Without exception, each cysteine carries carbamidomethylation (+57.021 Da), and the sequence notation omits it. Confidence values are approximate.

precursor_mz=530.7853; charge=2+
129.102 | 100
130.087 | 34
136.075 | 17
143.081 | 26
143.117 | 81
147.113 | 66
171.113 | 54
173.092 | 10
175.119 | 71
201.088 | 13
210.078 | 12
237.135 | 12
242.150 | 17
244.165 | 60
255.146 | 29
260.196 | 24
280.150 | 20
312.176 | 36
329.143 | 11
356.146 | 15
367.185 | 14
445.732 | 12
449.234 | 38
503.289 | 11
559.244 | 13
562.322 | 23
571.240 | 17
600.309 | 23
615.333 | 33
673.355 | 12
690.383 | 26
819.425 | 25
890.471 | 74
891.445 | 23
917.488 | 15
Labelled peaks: a2 (143.117) | b2 (171.113) | int AE-CO (173.092) | y1 (175.119) | int AE (201.088) | b3 (242.150) | y2 (312.176) | y7++ (445.732) | y3 (449.234) | y4 (562.322) | y5-NH3 (673.355) | y5 (690.383) | y6 (819.425) | y7 (890.471)
Potential peptides:
- AVAEQLHHR | 99%
Mods: none | Chemical formula: C45H73N17O13 | Calculated monoisotopic mass: 1059.5574 Da | Precursor error: -1.3 ppm | Explained intensity: 46% | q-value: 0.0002 | From protein: Microtubule-actin cross-linking factor 1 (Macf1, D3ZHV2) | Residues: 1226-1234 | Protein's organism: Rattus norvegicus | Observed mass: 1059.556 Da | Stretches of unproven order: A1-V2

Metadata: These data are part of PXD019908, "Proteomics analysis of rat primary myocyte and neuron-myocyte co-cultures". Sample source (organism): Rattus norvegicus. Conditions of this sample: material: neonatal cardiomyocyte and sympathetic neuron co-culture cells; treatment: co-culture with sympathetic stellate neurons. Digestion: trypsin. The instrument was Q Exactive.